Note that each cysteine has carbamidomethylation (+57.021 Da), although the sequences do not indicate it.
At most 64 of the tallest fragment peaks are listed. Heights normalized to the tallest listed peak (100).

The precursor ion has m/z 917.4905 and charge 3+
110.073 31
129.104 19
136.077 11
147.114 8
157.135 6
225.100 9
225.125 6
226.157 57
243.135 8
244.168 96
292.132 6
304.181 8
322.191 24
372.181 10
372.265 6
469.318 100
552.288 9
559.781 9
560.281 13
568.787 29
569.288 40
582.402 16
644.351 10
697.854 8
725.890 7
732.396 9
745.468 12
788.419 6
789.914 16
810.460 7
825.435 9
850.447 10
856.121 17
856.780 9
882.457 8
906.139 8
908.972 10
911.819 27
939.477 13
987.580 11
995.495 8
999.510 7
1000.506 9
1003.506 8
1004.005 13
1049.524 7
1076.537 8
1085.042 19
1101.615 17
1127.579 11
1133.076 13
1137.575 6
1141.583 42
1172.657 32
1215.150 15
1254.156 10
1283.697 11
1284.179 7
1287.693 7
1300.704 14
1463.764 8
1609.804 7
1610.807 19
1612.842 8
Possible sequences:
  AIHYFRKELEYQANNQYIPKPK [almost certain]
Formula: C128H192N34O34; Calculated monoisotopic mass: 2749.4340 Da; Precursor error: +5.7 ppm; Matched intensity: 76%; Bonds covered: 16 of 21; Protein: UDP-glucuronic acid decarboxylase 1 (UXS1, Q8NBZ7); Species: Homo sapiens; Stretches of unproven order: A1-I2, F5-R6, K7-E10
Peak labels: {"147.114": "y1 +K", "244.168": "y2 +P", "372.265": "y3 +K", "469.318": "y4 +P", "582.402": "y5 +I", "745.468": "y6 +Y", "987.580": "y8 +NQ", "1101.615": "y9 +N", "1172.657": "y10 +A", "1300.704": "y11 +Q", "1463.764": "y12 +Y", "732.396": "y12(2+)", "1215.150": "y19(2+)", "856.121": "y20(3+) +H", "322.191": "b3 +AIH", "243.135": "b4(2+) +Y", "788.419": "b6 +FR", "1287.693": "b10", "644.351": "b10(2+)", "725.890": "b11(2+) +Y", "789.914": "b12(2+) +Q", "825.435": "b13(2+) +A", "882.457": "b14(2+) +N", "939.477": "b15(2+) +N", "1003.506": "b16(2+) +Q", "1085.042": "b17(2+) +Y", "1141.583": "b18(2+) +I", "1254.156": "b20(2+) +PK", "129.104": "y1-18", "226.157": "y2-18", "1283.697": "y11-17", "908.972": "y15-18(2+)", "304.181": "b3-18", "1076.537": "b17-17(2+)", "1133.076": "b18-17(2+)", "157.135": "a2", "911.819": "prec-17(3+)", "292.132": "internal YQ", "372.181": "internal ELE", "110.073": "immonium H", "136.077": "immonium Y", "1004.005": "b16(2+) isotope"}

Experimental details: The sample is from Homo sapiens. Enzymatic digestion was performed using trypsin. The data were collected using HCD fragmentation.